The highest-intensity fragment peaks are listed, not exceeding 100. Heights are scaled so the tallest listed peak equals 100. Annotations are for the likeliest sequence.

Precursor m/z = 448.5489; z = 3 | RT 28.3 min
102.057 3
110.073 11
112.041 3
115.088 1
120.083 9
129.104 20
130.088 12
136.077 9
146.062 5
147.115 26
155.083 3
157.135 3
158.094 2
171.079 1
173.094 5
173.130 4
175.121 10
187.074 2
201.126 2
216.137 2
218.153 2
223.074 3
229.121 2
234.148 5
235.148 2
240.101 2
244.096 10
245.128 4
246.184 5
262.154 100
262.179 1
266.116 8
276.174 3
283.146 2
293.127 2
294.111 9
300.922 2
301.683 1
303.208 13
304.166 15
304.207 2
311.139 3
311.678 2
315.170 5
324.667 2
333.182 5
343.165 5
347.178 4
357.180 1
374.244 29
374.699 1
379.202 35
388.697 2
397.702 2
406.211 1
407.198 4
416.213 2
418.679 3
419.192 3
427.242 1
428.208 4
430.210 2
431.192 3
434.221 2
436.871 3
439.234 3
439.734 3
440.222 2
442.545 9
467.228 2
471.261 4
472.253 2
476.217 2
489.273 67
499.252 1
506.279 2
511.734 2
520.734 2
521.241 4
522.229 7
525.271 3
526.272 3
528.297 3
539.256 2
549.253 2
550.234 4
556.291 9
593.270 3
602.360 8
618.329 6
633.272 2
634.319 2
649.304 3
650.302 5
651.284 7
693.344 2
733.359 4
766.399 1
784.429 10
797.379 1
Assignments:
175.121 y1 +R
304.166 y2 +E
419.192 y3 +D
550.234 y4 +M
651.284 y5 +T
427.242 b3 +(+43.01)-LRN
556.291 b4 +E
693.344 b5 +H
347.178 b5²⁺
397.702 b6²⁺ +T
520.734 b8²⁺ +MD
158.094 y1-NH3
633.272 y5-H2O
539.256 b4-NH3
388.697 b6-H2O²⁺
511.734 b8-H2O²⁺
129.104 a1
528.297 a4
442.545 precursor-H2O³⁺
102.057 imm(E)
110.073 imm(H)
Top candidate: (+43.01)-LRNEHTMDER
Posterior probability: 0.40
Neutral mass: 1342.625 Da

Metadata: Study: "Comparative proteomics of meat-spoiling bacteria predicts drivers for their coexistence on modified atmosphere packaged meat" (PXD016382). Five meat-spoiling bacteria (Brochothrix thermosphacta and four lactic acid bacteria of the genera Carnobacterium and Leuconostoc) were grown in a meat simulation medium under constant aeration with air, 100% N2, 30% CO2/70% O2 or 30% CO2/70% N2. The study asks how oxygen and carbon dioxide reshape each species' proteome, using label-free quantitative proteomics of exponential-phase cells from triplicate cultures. Conditions of this sample: material: bacterial cells; medium: meat simulation medium; time: exponential growth phase. Proteolytic enzyme: trypsin. These are HCD spectra acquired on Q Exactive HF-X.